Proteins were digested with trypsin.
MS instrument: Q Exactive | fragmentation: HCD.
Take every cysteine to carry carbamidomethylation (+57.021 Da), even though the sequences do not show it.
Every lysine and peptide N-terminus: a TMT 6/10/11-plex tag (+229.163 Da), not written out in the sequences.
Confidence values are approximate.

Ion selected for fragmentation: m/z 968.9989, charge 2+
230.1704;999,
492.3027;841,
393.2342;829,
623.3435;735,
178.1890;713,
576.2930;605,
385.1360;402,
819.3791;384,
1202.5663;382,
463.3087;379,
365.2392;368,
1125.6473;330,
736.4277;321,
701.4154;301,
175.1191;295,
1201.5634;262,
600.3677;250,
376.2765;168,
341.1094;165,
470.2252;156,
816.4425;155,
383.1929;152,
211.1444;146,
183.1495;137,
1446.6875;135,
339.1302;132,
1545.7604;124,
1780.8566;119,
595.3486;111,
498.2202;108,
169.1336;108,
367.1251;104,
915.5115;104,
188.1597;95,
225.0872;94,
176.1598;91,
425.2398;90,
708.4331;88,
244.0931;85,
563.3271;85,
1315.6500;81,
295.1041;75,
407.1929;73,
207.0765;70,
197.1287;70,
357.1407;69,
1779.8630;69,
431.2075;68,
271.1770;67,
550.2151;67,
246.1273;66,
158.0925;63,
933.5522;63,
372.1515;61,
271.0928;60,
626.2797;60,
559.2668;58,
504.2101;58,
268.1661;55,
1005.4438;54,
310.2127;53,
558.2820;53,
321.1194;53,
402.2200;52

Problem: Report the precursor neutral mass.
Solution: It comes to 1935.983 Da, via (m/z − 1.00728) × 2.

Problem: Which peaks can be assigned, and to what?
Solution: [(175.1191, "y(1)"), (576.2930, "y(4)"), (819.3791, "y(6)"), (1005.4438, "y(8)"), (1201.5634, "y(10)"), (393.2342, "b(1)"), (492.3027, "b(2)"), (623.3435, "b(3)"), (736.4277, "b(4)"), (158.0925, "y(1)-NH3"), (271.1770, "y(2)-NH3"), (431.2075, "y(3)-NH3"), (558.2820, "y(4)-H2O"), (559.2668, "y(4)-NH3"), (365.2392, "a(1)"), (595.3486, "a(3)"), (708.4331, "a(4)"), (268.1661, "internal-PVA"), (310.2127, "internal-LPV"), (372.1515, "internal-QDQ"), (383.1929, "internal-PVAD"), (626.2797, "internal-PVADQD"), (230.1704, "tag ion"), (1202.5663, "y(10) iso1")]

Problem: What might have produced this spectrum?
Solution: YVMLPVADQDQCIR [0.99]

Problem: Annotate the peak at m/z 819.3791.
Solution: The annotation at m/z 819.3791 is y(6), which stands for the last 6 residues (QDQCIR), charge 1+.

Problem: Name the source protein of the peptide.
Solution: Haptoglobin (HP, P00738), residues 298 to 311.

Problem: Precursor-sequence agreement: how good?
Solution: We calculate m/z 968.9947, so the error is +4.3 ppm.